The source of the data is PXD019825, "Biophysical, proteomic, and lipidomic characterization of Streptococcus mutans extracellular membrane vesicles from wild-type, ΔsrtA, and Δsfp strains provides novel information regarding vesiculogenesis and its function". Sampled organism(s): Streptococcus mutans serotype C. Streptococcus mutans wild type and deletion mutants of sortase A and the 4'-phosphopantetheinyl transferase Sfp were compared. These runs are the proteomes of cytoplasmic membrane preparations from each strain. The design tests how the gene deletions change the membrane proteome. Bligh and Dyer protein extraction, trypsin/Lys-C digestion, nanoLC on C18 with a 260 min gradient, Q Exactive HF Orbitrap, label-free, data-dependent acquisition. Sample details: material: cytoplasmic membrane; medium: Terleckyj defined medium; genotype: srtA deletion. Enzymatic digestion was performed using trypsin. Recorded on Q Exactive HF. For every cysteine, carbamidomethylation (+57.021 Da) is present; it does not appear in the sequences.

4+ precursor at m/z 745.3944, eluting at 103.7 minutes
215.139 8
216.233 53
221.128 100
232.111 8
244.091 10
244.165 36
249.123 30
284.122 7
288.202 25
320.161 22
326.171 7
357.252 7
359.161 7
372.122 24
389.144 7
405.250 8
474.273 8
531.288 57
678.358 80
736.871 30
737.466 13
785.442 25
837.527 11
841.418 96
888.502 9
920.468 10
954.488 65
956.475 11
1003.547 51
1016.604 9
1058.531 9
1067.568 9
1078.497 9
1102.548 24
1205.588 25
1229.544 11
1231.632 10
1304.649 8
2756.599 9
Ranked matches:
1. TFAIISHPDAGKTTITEQLLYFGGEIR | highly likely, 90%
Mods: none
Mass error: -2.2 ppm
Share of listed intensity explained: 55%
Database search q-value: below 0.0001
From protein: Peptide chain release factor 3 (prfC, Q8DV91)
Position in protein: 12-38
Protein's organism: Streptococcus mutans
Measured neutral mass: 2977.548 Da
Fragment ions:
221.13 a2
841.42 y7
678.36 y6
954.49 y8
531.29 y5
249.12 b2
288.20 y2
320.16 b3
244.09 internal DAG
1067.57 y9
474.27 y4
215.14 internal TI
284.12 internal PDA